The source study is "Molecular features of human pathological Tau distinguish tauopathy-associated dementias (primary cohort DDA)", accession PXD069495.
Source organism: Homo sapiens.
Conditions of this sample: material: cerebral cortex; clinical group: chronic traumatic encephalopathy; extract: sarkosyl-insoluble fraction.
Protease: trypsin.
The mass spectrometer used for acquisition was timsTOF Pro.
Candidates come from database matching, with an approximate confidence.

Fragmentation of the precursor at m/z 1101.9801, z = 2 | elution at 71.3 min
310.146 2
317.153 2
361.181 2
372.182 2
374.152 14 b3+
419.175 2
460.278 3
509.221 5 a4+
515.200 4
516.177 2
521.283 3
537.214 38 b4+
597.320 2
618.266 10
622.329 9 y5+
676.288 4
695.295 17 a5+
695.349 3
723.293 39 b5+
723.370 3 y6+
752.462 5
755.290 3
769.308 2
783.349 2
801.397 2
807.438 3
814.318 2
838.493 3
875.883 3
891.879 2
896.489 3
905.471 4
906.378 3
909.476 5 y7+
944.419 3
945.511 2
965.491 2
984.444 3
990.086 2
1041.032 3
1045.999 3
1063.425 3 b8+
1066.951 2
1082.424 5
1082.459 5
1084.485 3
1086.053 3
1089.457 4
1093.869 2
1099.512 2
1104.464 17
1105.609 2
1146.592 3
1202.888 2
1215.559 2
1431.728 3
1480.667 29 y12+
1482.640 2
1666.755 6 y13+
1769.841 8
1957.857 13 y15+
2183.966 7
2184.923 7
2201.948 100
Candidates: {"C[Propionamide]AQYWPDQGC[Propionamide]WTYGNIR": "99%"}
Calculated mass: 2201.9411 Da; Mass error: +2.0 ppm; Matched intensity: 39%; Species: Homo sapiens; Stretches of unproven order: C1-A2, P6-Q8, G9-C10, Y13-R17